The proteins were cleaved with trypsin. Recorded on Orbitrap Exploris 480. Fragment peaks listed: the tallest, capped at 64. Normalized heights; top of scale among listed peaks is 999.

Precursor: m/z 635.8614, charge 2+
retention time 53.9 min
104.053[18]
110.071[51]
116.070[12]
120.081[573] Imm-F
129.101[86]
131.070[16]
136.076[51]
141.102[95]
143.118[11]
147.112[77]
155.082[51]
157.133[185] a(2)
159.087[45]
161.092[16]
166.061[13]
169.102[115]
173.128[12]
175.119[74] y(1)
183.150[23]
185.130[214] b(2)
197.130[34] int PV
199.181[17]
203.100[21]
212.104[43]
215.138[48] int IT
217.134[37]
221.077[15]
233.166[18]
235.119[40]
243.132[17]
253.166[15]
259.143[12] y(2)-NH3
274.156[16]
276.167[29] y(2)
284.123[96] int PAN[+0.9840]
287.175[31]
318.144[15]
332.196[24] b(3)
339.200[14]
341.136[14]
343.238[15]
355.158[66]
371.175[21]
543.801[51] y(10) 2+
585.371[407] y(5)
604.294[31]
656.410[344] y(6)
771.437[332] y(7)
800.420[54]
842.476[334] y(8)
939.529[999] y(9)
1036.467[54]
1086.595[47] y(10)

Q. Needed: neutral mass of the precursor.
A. With 1.00728 as the proton mass, (m/z − 1.00728) × 2 = 1269.708 Da.

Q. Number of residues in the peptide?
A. Length: 12 residues.

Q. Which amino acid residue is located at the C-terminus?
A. Arginine (R).

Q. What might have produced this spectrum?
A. ALFPAN[+0.9840]APVITR
Confidence: 0.99
Close rivals: none

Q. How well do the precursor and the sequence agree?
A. The deviation from the calculated m/z of 635.8613 is +0.1 ppm.

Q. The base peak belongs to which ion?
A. The m/z 939.529 peak is y(9), meaning the last 9 residues (PANAPVITR), charge 1+.

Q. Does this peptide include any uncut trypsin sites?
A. Missed cleavages: none.